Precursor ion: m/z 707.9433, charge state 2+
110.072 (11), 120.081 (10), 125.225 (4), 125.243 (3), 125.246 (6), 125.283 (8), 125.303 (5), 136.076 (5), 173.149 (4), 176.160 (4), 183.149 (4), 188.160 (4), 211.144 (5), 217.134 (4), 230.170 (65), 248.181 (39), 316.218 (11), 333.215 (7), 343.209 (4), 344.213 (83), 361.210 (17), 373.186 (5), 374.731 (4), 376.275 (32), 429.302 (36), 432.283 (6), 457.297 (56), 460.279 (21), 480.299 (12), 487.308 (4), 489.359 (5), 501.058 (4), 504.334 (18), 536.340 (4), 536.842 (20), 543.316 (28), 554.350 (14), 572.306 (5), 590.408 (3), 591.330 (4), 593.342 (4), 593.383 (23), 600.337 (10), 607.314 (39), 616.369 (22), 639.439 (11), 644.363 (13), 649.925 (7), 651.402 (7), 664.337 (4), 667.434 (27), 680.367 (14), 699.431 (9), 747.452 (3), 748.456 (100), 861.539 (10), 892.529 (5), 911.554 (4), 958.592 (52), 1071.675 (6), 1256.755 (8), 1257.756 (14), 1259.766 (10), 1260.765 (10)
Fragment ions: {"Imm-F": 120.08, "LP-CO internal": 183.15, "LP internal": 211.14, "cleaved tag": 230.17, "a1": 316.22, "b1": 344.21, "PFQ internal": 373.19, "y4++": 374.73, "y1": 376.28, "a2": 429.30, "b2": 457.30, "y2-NH3": 487.31, "y2": 504.33, "y7++": 536.34, "b3": 554.35, "a4": 639.44, "y3": 651.40, "b4": 667.43, "p-NH3++": 699.43, "b5-NH3": 747.45, "y4": 748.46, "y5": 861.54, "b6": 911.55, "y6": 958.59, "y7": 1071.68}
Possible peptides:
1. (+229.16)-NLPLPFQK(+229.16), very strong
Modifications: a TMT 6/10/11-plex tag on the N-terminus and a TMT 6/10/11-plex tag on K8
Monoisotopic mass: 1413.8750 Da
Error: -2.1 ppm
Matched intensity: 58%
Backbone bonds with an ion: 7 of 7
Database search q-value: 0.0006
Observed mass: 1413.872 Da
Order not fixed by the main ion series: none

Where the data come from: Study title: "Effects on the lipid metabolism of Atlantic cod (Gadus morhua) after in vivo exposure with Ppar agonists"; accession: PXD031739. The material is from Gadus morhua. The protease used was trypsin. Spectra were recorded on Q Exactive using HCD fragmentation.